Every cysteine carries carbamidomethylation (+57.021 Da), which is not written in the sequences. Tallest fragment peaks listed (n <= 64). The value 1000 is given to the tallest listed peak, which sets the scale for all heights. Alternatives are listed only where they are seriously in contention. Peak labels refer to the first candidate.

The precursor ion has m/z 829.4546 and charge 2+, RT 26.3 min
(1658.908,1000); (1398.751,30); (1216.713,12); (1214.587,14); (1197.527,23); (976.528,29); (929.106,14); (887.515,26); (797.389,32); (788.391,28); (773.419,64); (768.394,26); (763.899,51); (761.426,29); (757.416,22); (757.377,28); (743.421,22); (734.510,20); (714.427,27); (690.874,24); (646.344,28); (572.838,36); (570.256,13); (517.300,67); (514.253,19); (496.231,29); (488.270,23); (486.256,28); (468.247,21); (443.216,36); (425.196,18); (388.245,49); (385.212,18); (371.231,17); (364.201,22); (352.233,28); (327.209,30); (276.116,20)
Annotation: 371.231 = y(3)-NH3+, 443.216 = b(4)+, 486.256 = a(5)+, 514.253 = b(5)+, 517.300 = y(4)+, 572.838 = y(9)++, 646.344 = y(5)+, 887.515 = y(7)+
Top candidate: LAEEAKEKLEEQIK
How sure: 90%
Precursor mass error: +0.7 ppm
Share of listed intensity explained: 13%
Backbone bonds with an ion: 5 of 13
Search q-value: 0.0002
From protein: ATP synthase subunit b (atpF, Q9AB66)
Position in protein: 94-107
Organism: Caulobacter vibrioides
Precursor neutral mass: 1656.895 Da
Order not fixed by the main ion series: L1-E4, K6-E7, K8-L9, E11-K14

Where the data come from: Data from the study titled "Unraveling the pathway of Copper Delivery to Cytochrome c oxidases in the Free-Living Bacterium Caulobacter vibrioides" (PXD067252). Sample organism: Caulobacter vibrioides NA1000. For digestion, trypsin was used. Analysis was carried out on timsTOF Pro.